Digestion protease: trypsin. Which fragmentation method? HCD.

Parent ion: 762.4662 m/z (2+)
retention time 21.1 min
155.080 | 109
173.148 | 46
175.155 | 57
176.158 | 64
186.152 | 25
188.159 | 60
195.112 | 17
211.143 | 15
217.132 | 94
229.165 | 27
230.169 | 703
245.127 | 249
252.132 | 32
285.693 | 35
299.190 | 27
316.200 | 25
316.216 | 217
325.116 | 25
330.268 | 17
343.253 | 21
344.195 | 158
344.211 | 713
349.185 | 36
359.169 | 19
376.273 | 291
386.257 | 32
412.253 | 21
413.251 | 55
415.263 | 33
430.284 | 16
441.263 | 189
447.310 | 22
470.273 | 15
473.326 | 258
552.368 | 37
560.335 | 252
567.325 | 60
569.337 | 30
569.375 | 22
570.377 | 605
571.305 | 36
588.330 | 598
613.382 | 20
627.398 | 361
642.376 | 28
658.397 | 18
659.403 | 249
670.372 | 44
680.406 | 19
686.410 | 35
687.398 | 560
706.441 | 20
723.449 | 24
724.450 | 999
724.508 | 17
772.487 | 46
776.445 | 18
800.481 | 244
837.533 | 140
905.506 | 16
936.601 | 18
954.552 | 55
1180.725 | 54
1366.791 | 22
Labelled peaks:
m/z 376.273: y_1
m/z 473.326: y_2
m/z 570.377: y_3
m/z 627.398: y_4
m/z 724.450: y_5
m/z 837.533: y_6
m/z 936.601: y_7
m/z 1180.725: y_9
m/z 344.211: b_1
m/z 441.263: b_2
m/z 588.330: b_3
m/z 687.398: b_4
m/z 800.481: b_5
m/z 954.552: b_7
m/z 552.368: y_3-H2O
m/z 571.305: b_3-NH3
m/z 670.372: b_4-NH3
m/z 316.216: a_1
m/z 560.335: a_3
m/z 659.403: a_4
m/z 772.487: a_5
m/z 155.080: internal PG
m/z 195.112: internal PP
m/z 211.143: internal LP
m/z 217.132: internal PF-CO
m/z 245.127: internal PF
m/z 252.132: internal PGP
m/z 344.195: internal PFV
m/z 349.185: internal PGPP
m/z 230.169: intact tag
Peptide: (tmt)-NPFVLPGPPK(tmt)
Confidence: almost certain, 99%
PTMs: a TMT 6/10/11-plex tag on the N-terminus and a TMT 6/10/11-plex tag on K10 | Monoisotopic mass: 1522.9277 Da | Share of listed intensity explained: 88% | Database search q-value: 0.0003 | Order not shown by the fragments: none